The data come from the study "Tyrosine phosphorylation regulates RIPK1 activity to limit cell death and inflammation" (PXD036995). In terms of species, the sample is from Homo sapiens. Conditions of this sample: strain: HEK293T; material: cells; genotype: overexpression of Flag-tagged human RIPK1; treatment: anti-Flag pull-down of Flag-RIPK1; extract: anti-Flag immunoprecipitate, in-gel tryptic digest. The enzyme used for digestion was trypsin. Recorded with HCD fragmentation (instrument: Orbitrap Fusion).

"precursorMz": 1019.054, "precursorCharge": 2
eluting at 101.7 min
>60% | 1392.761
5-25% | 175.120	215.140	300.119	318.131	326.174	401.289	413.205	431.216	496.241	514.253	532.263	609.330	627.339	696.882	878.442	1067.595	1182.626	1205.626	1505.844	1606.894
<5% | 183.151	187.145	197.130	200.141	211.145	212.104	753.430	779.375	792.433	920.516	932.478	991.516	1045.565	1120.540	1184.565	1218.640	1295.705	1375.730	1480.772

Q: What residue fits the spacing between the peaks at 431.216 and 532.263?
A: Gap 101.047: threonine (T), residue mass 101.048.

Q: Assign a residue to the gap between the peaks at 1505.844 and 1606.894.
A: A residue mass of 101.048, that of threonine (T), matches the observed gap of 101.050.

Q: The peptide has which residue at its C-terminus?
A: Arginine, i.e. R.

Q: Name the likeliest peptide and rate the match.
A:
* TSELTLPLDFKEFDLLR (confidence 99%)

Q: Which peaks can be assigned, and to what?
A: y1 (175.120), int(LP-CO) (183.151), int(LT-CO) (187.145), int(LT-H2O) (197.130), int(LP) (211.145), int(LT) (215.140), b3-H2O (300.119), b3 (318.131), int(PLD) (326.174), y3 (401.289), b4-H2O (413.205), b4 (431.216), b5-H2O (514.253), b5 (532.263), b6-H2O (627.339), y11 2+ (696.882), y12 2+ (753.430), y6 (792.433), y7 (920.516), y8 (1067.595), y9 (1182.626), y10 (1295.705), y11-NH3 (1375.730), y11 (1392.761), y12 (1505.844), y13 (1606.894)

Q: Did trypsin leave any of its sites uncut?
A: Missed cleavages: 1; C-terminal to K11.

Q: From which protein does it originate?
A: BTB/POZ domain-containing protein KCTD6 (KCTD6, Q8NC69), residues 74 to 90.

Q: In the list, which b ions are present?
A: b3, b4 and b5.

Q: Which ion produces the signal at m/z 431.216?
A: The ion b4 gives the peak at m/z 431.216; it corresponds to the first 4 residues (TSEL), charge 1+.